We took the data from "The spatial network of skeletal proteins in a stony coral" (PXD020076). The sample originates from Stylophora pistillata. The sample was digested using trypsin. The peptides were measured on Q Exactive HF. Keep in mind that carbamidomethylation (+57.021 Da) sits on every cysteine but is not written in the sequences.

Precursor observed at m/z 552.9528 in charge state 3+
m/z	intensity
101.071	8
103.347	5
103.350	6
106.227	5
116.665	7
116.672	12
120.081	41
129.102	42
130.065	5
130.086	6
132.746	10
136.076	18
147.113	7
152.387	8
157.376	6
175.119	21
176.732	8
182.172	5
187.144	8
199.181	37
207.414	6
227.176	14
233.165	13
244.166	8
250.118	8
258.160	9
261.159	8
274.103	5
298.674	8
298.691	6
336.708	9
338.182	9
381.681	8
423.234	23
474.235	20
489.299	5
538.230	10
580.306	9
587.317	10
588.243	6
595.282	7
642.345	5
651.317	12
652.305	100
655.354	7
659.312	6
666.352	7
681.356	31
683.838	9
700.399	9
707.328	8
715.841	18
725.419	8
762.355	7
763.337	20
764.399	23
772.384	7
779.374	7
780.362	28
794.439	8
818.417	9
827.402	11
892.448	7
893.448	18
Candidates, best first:
  IIKDFM[Oxidation]IQGGDFTR (prob. 99%)
PTMs: oxidation on M6 | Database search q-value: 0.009 | Precursor neutral mass: 1655.837 Da | Order not shown by the fragments: K3-M6, G10-D11, F12-T13
Marked peaks:
m/z 175.119: y1 +R
m/z 423.234: y3 +FT
m/z 595.282: y5 +GD
m/z 652.305: y6 +G
m/z 780.362: y7 +Q
m/z 893.448: y8 +I
m/z 715.841: y12(2+)
m/z 772.384: y13(2+) +I
m/z 227.176: b2 +II
m/z 764.399: b6
m/z 762.355: y7-H2O
m/z 763.337: y7-NH3
m/z 381.681: y7-H2O(2+)
m/z 683.838: y12-CH4SO(2+)
m/z 707.328: y12-NH3(2+)
m/z 700.399: b6-CH4SO
m/z 199.181: a2
m/z 538.230: int. KDFM[Oxidation]
m/z 101.071: Imm-Q
m/z 120.081: Imm-F